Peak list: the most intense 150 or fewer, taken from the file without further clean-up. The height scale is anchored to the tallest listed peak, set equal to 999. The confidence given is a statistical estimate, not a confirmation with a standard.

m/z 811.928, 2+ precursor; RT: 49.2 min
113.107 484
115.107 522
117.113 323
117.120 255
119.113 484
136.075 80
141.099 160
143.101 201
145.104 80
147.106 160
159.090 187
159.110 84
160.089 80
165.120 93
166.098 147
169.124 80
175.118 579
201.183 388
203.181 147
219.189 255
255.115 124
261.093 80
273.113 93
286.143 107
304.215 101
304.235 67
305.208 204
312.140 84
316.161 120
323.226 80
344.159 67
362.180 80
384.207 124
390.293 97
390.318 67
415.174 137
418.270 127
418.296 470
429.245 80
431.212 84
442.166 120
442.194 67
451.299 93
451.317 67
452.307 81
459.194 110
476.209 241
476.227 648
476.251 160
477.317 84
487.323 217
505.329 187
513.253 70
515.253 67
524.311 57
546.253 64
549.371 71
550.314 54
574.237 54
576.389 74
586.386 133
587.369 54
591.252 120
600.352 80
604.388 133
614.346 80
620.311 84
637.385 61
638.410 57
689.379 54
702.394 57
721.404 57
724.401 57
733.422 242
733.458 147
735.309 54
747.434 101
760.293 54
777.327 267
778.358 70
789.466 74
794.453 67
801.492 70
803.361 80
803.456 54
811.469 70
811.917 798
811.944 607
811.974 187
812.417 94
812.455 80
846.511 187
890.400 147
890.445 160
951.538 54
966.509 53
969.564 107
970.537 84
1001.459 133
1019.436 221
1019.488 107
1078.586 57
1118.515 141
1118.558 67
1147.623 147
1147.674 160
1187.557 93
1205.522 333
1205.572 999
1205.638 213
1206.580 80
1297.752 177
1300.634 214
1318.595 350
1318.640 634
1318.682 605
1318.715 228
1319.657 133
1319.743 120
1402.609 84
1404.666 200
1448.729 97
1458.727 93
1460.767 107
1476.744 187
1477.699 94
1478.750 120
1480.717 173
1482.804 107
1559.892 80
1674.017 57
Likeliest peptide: (itraq8)-LSVEIWDWDR (confidence 99%)
Chemical formula: C68[13C]7H111N18[15N]O21
Calculated monoisotopic mass: 1621.8407 Da
Organism: Felis catus
Precursor neutral mass: 1621.841 Da
Matched peaks: 113.107 is tag reporter, 115.107 is tag reporter, 117.113 is tag reporter, 117.120 is tag reporter, 119.113 is tag reporter, 159.090 is W immonium, 175.118 is y1, 273.113 is y2-NH3, 390.293 is a1, 418.296 is b1, 459.194 is y3-NH3, 476.227 is y3, 487.323 is b2-H2O, 505.329 is b2, 576.389 is a3, 586.386 is b3-H2O, 591.252 is y4, 604.388 is b3, 733.422 is b4, 760.293 is y5-NH3, 777.327 is y5, 846.511 is b5, 890.400 is y6, 1001.459 is y7-H2O, 1019.436 is y7, 1118.515 is y8, 1147.623 is b7, 1187.557 is y9-H2O, 1205.572 is y9, 1206.580 is y9 iso1, 1448.729 is b9

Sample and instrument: Species: Felis catus. Sample conditions: time: 7 days post-infection. Cleavage enzyme: trypsin. The experiment used TripleTOF 5600 as its mass spectrometer.